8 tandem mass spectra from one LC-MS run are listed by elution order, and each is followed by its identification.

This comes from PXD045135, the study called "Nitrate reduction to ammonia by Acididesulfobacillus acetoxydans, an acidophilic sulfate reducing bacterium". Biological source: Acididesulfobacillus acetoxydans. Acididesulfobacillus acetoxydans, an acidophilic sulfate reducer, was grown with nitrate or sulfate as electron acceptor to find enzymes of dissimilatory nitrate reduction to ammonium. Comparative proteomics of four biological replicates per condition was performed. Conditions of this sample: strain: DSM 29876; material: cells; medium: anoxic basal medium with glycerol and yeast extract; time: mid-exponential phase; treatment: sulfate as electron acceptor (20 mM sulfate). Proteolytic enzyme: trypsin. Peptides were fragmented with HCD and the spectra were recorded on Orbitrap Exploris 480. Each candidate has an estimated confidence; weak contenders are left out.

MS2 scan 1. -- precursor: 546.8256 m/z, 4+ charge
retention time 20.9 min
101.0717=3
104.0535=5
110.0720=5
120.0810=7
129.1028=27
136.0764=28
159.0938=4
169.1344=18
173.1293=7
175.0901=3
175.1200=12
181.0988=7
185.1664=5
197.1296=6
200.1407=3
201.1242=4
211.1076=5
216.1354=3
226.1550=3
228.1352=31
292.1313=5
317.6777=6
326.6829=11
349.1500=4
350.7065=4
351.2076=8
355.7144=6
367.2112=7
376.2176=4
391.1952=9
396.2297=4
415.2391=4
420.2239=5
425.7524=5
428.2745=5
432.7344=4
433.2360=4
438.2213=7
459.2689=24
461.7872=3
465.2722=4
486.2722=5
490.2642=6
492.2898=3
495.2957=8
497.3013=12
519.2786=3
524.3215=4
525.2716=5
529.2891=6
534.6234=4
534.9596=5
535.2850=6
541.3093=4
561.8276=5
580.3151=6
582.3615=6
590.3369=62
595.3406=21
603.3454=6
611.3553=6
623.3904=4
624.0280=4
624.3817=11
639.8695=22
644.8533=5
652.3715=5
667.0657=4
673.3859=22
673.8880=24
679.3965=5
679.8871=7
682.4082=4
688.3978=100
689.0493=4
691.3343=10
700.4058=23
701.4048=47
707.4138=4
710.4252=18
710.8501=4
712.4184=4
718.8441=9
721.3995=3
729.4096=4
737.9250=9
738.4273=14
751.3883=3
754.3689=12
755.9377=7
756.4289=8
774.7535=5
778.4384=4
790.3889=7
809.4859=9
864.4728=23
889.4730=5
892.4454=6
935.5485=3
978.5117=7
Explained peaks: immonium Q = 101.0717; y1 = 175.1200; b7 2+ = 355.7144; y3 = 428.2745; y13 3+ = 459.2689; y8 2+ = 461.7872; y14 3+ = 492.2898; PGLQV internal = 495.2957; y9 2+ = 497.3013; PVGEAA internal = 525.2716; y10 2+ = 561.8276; b6 = 582.3615; y11 2+ = 590.3369; y18 3+ = 624.0280; y5 = 624.3817; y12 2+ = 639.8695; y13-H2O 2+ = 679.3965; y13-NH3 2+ = 679.8871; y13 2+ = 688.3978; b7 = 710.4252; y6-NH3 = 721.3995; y14-NH3 2+ = 729.4096; y14 2+ = 737.9250; y6 = 738.4273; b8 = 809.4859; y18 2+ = 935.5485
Top candidate: VSKPGLQVPVGEAAINPVPRR, very strong, 99%

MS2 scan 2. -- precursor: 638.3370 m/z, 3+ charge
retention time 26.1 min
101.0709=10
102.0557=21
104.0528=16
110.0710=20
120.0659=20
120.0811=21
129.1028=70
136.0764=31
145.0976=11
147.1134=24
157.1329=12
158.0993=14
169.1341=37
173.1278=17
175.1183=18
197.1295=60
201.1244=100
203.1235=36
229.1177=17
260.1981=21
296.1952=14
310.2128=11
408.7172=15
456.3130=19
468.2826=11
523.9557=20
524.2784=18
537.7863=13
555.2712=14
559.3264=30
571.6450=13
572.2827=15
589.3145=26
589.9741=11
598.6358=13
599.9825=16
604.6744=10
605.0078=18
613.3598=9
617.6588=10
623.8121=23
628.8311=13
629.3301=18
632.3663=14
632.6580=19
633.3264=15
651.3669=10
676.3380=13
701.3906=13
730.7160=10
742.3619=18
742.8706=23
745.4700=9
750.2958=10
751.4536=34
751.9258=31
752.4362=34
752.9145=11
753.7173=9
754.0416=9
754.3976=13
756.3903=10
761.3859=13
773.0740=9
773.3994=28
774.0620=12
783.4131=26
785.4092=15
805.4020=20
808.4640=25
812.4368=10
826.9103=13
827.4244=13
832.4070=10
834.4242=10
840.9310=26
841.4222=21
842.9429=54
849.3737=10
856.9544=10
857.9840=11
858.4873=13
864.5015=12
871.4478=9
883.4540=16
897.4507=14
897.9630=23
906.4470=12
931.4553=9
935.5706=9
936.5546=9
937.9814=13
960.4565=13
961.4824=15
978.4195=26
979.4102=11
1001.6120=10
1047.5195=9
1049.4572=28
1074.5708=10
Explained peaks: y1-H2O = 102.0557; y1 = 120.0659; immonium Y = 136.0764; a2 = 201.1244; b2 = 229.1177; y8 2+ = 468.2826; y13 3+ = 523.9557; precursor-NH3 3+ = 632.6580; y6 = 751.4536; y13 2+ = 785.4092; b13 2+ = 805.4020; b14-NH3 2+ = 832.4070; y14-NH3 2+ = 834.4242; b14 2+ = 840.9310; y14 2+ = 842.9429; b7 = 849.3737; b15 2+ = 897.4507; y8 = 935.5706; b8 = 978.4195; b9 = 1049.4572
Top candidate: DIDERGYEAIYRKALT, very strong, 99%

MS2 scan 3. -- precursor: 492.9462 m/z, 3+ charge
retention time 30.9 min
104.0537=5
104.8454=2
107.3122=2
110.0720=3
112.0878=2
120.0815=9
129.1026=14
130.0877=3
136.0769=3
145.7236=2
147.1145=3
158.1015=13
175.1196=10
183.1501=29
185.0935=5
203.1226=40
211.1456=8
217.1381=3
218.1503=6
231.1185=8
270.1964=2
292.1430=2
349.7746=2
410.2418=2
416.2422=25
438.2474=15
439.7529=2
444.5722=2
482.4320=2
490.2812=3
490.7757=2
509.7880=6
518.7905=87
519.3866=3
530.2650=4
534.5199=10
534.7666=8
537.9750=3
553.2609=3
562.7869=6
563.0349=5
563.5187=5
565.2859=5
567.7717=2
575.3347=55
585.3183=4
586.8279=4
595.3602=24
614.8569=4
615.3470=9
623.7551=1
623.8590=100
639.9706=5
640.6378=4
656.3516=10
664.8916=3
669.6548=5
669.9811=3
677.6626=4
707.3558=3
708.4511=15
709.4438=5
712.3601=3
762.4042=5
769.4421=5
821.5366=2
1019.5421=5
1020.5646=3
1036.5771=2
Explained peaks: immonium M = 104.0537; immonium R-NH3 = 112.0878; immonium F = 120.0815; y1 = 175.1196; PI-CO internal = 183.1501; a2 = 203.1226; PI internal = 211.1456; b2 = 231.1185; y11 3+ = 416.2422; y7 2+ = 439.7529; y8 2+ = 490.2812; y9-H2O 2+ = 509.7880; y9 2+ = 518.7905; y4 = 575.3347; y11-H2O 2+ = 614.8569; y5-NH3 = 615.3470; y11 2+ = 623.8590; y6-NH3 = 762.4042; y9-NH3 = 1019.5421; y9 = 1036.5771
Top candidate: MVPIGTVFGRFPR, very strong, 99%

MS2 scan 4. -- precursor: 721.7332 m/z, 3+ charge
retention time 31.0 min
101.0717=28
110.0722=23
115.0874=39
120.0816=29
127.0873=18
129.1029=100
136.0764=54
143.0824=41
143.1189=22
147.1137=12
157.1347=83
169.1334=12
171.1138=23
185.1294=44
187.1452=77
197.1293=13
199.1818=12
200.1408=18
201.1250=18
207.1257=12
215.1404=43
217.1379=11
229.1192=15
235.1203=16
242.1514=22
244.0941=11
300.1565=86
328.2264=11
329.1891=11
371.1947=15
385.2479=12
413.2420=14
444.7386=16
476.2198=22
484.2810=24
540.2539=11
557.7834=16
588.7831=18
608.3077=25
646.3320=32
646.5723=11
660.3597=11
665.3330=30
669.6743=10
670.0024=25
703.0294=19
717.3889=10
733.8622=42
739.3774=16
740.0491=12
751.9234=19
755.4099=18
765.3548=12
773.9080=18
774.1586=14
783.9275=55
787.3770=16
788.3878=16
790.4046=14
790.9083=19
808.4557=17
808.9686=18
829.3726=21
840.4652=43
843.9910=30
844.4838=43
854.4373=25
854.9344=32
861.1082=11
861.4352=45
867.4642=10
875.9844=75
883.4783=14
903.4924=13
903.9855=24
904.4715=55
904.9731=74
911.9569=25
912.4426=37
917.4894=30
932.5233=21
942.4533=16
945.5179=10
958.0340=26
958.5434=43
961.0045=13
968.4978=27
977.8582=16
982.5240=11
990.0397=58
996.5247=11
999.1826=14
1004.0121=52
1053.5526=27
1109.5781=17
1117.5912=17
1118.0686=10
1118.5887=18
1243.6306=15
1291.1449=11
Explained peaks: immonium Q = 101.0717; immonium F = 120.0816; y1-H2O = 129.1029; y1 = 147.1137; a2 = 157.1347; b2 = 185.1294; ALG internal = 242.1514; b3 = 300.1565; QIE internal = 371.1947; a4 = 385.2479; b4 = 413.2420; b5 = 484.2810; y18 3+ = 660.3597; y14-CH4SO 2+ = 751.9234; y13 2+ = 755.4099; y14 2+ = 783.9275; y15 2+ = 840.4652; y16-NH3 2+ = 867.4642; y16 2+ = 875.9844; y8 = 883.4783; y17 2+ = 932.5233; y18 2+ = 990.0397
Top candidate: ALDIALGQIEKQFGKGSIM[Oxidation]K, strong, 90%

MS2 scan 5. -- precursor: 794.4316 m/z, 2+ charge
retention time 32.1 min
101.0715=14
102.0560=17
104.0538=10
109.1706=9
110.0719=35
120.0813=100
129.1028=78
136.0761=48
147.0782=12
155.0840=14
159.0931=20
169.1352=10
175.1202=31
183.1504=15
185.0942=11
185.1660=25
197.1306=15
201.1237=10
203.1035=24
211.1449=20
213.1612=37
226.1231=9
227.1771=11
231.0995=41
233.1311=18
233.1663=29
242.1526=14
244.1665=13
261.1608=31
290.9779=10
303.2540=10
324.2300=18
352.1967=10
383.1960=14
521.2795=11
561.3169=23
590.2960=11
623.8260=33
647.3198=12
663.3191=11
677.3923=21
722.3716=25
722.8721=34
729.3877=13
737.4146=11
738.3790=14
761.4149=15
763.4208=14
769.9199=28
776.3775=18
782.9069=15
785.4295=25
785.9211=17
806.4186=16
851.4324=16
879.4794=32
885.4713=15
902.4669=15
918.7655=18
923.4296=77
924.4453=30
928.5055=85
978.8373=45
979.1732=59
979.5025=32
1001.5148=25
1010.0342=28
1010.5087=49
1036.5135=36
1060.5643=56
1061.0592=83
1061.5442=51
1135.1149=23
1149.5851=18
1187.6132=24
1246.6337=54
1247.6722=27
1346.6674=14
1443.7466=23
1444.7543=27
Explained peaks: immonium Q = 101.0715; immonium E = 102.0560; immonium F = 120.0813; y1 = 175.1202; a2 = 185.1660; b2 = 213.1612; PLI internal = 324.2300; y11 2+ = 623.8260; y6 = 647.3198; precursor-H2O 2+ = 785.4295; precursor-NH3 2+ = 785.9211; y8 = 923.4296; y9 = 1036.5135; y10 = 1149.5851; y11 = 1246.6337
Top candidate: VLEPLIFEQSAEGR, very strong, 99%

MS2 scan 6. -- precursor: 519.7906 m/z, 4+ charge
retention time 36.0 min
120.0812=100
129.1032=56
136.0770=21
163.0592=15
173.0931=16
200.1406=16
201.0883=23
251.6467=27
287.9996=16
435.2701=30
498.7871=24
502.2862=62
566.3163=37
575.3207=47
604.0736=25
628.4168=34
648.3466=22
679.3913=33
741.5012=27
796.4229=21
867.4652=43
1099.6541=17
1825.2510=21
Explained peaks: immonium F = 120.0812; KA internal = 200.1406; y4 2+ = 251.6467; b4 = 435.2701; y4 = 502.2862; b5 = 566.3163; y10 2+ = 575.3207; b6 = 679.3913; y6 = 796.4229; y7 = 867.4652
Top candidate: LLHAMIFTPGKAFFPVMR, strong, 90%

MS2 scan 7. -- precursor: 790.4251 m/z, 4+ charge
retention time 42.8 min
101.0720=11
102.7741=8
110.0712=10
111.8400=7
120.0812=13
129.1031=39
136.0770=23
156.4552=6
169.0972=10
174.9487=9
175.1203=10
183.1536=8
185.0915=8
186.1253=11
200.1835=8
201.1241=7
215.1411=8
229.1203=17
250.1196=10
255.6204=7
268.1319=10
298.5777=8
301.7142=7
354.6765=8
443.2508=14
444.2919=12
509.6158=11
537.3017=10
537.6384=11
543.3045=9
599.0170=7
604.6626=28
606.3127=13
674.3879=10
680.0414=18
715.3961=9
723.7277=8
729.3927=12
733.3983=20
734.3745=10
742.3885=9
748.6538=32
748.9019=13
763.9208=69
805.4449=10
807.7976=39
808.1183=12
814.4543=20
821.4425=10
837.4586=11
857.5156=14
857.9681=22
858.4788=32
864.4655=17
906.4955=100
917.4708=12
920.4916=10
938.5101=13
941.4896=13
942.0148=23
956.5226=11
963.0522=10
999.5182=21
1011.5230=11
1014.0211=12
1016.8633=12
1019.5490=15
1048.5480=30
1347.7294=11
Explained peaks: immonium Y = 136.0770; b2-NH3 = 169.0972; y1 = 175.1203; PS internal = 185.0915; b2 = 186.1253; LD-CO internal = 201.1241; TL internal = 215.1411; LD internal = 229.1203; b4 = 443.2508; y4 = 444.2919; y15 3+ = 509.6158; y16 3+ = 543.3045; y18 3+ = 604.6626; b5 = 606.3127; y14 2+ = 715.3961; y15 2+ = 763.9208; y16-H2O 2+ = 805.4449; y16 2+ = 814.4543; y8 = 857.5156; y17 2+ = 857.9681; y18 2+ = 906.4955; y19 2+ = 942.0148; y20 2+ = 999.5182; b9 = 1048.5480
Top candidate: GKWAYTLLDIDAPSTPAMAEGIGKIDGVLR, strong, 90%

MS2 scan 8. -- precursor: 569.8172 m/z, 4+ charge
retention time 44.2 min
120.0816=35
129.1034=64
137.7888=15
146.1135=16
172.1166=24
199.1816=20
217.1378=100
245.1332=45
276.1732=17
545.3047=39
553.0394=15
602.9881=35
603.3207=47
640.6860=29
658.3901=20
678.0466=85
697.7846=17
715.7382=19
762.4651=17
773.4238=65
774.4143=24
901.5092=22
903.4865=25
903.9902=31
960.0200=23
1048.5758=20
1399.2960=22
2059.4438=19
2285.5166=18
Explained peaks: immonium F = 120.0816; a2 = 217.1378; b2 = 245.1332; FK internal = 276.1732; y5 = 545.3047; y6 = 658.3901; y18 3+ = 678.0466; y19 3+ = 715.7382; y7 = 773.4238; y8 = 901.5092; y16 2+ = 903.4865; y16 2+ iso1 = 903.9902; y17 2+ = 960.0200; y9 = 1048.5758
Top candidate: MIIIGERINGMFKDIGEALR, strong, 90%